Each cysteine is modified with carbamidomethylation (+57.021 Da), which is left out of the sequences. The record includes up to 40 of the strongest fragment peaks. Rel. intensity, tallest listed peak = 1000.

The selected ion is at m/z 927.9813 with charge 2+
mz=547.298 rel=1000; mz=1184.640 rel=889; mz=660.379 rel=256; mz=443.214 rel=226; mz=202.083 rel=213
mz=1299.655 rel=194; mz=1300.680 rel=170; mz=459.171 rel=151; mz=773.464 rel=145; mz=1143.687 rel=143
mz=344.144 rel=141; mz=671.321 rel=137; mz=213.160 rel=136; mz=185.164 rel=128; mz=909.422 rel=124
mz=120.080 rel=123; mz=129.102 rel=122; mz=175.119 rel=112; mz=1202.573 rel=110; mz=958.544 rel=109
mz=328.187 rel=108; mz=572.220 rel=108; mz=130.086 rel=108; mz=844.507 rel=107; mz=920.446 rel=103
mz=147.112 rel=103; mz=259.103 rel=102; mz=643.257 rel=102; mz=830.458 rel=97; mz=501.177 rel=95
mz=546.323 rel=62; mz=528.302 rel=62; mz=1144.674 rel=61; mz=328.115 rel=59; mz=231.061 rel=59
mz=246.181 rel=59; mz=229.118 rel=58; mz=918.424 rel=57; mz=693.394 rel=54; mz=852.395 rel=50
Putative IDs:
  VLDDLDPENALLPAGFR (confidence 0.99)
Mods: none | Molecular formula: C83H131N21O27 | Theoretical neutral mass: 1853.9523 Da | Share of listed intensity explained: 65% | Backbone bonds with an ion: 11 of 16 | Organism: Homo sapiens
Identified fragments:
120.080,imm(F)
175.119,y1
185.164,a2
213.160,b2
229.118,internal-LD
231.061,internal-DD
328.187,b3
344.144,internal-LDD
443.214,b4
459.171,internal-DDLD
547.298,y5
660.379,y6
671.321,b6
773.464,y7
844.507,y8
958.544,y9
1184.640,y11
1299.655,y12

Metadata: The sample derives from Homo sapiens. The data were collected using HCD fragmentation.